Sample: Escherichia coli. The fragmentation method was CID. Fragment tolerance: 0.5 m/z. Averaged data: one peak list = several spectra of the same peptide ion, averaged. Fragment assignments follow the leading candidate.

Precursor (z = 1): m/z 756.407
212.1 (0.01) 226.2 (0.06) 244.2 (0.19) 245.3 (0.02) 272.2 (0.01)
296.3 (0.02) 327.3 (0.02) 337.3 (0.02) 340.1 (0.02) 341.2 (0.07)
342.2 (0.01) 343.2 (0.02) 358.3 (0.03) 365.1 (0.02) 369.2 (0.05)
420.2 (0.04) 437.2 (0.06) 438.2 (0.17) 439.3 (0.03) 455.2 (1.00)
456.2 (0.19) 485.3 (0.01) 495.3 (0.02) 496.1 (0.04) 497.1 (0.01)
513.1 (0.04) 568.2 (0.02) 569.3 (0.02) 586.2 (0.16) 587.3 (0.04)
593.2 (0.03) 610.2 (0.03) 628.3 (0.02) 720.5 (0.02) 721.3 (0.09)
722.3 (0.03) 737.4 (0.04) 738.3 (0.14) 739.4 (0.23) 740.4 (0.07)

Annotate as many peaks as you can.
* 244.2 = y2+
* 438.2 = y4-NH3+
* 439.3 = y4-NH3+ isotope
* 455.2 = y4+
* 456.2 = y4+ isotope
* 586.2 = y5+
* 587.3 = y5+ isotope
* 738.3 = parent-H2O+
* 739.4 = parent-NH3+

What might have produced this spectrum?
GLMPNPK (prob. 0.99)